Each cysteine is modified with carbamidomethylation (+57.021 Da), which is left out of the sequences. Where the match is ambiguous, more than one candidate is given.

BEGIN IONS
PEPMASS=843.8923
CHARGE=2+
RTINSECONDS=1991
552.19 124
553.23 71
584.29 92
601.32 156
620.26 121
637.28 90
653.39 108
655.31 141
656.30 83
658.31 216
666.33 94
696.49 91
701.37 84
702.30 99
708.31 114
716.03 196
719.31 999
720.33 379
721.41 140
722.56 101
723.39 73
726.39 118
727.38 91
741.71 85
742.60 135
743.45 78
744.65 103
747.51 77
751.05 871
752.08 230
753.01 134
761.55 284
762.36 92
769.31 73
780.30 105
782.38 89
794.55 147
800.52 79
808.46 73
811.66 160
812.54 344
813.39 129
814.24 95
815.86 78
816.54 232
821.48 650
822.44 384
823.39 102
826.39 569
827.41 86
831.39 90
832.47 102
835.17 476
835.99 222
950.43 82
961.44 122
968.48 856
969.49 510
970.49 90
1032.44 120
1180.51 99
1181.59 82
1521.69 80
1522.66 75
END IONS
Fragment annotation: y7 at 719.31, y9 at 961.44, y10 at 1032.44, y14²⁺ at 751.05, y15²⁺ at 800.52, b5 at 584.29, b6 at 655.31, b7 at 726.39, b9 at 968.48, b11 at 1180.51, b15 at 1521.69, b15²⁺ at 761.55, y7-H2O at 701.37, y8-NH3 at 831.39, b6-H2O at 637.28, b7-H2O at 708.31, b8-H2O at 821.48, b9-H2O at 950.43, y7-NH3 or y13²⁺ at 702.30, prec-H2O²⁺ at 835.17, y7 iso1 at 720.33, b8-H2O iso1 at 822.44, b9 iso1 at 969.49, b11 iso1 at 1181.59, b15 iso1 at 1522.66
Candidate peptides:
1. SVPHYAAIEPDGNGLM[+15.9949]	very high, 99%
PTMs: oxidation on M16
Calculated mass: 1685.7719 Da
Precursor error: -1.1 ppm

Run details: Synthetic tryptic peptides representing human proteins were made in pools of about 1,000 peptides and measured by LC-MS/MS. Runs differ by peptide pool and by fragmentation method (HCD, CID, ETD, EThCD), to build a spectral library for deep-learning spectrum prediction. Sample details: run type: standard; material: synthetic tryptic peptide pool. The measurements used Orbitrap Fusion ETD as the mass spectrometer and CID for fragmentation. Fragment tolerance: 0.5 m/z. Sample: chemically synthesised peptides.